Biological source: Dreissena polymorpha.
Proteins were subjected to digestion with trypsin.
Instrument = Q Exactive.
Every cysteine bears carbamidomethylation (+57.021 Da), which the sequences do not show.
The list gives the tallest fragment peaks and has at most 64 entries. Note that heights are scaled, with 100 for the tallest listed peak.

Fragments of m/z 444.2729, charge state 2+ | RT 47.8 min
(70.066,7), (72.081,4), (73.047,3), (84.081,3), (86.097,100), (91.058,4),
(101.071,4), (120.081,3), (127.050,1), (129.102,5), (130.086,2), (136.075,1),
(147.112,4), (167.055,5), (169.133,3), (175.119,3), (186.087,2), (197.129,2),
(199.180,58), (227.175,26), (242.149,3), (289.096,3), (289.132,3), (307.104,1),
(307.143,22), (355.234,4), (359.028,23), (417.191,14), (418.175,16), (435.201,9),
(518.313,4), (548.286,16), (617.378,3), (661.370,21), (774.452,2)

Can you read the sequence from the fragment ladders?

For the precursor at m/z 444.2729 in charge state 2+, the neutral mass is 886.531 Da.

y series, read from the C-terminus, starting from water plus a proton (19.018):
y1 147.112: +128.094 = K
y2 307.143: +160.031 = C(+57.02)
y3 435.201: +128.058 = Q
y4 548.286: +113.085 = L/I
y5 661.370: +113.084 = L/I
y6 774.452: +113.082 = L/I
Intact peptide (MH+) less the final y ion: 113.09 = L/I

Peptide: LLIIQCK | calculated mass: 886.531 Da. The masses do not tell L from I, so that choice is not read from the ladders.

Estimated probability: 98%
Marked peaks: immonium L/I = 86.097, a2 = 199.180, b2 = 227.175, y2 = 307.143, y5 = 661.370, y4 = 548.286, y3-NH3 = 418.175, y3-H2O = 417.191, y3 = 435.201, y1-H2O = 129.102, y1 = 147.112, int IIQ = 355.234, immonium Q = 101.071, int IQ = 242.149, immonium K-NH3 = 84.081, y2-H2O = 289.132, int QC = 289.096, y6 = 774.452, y1-NH3 = 130.086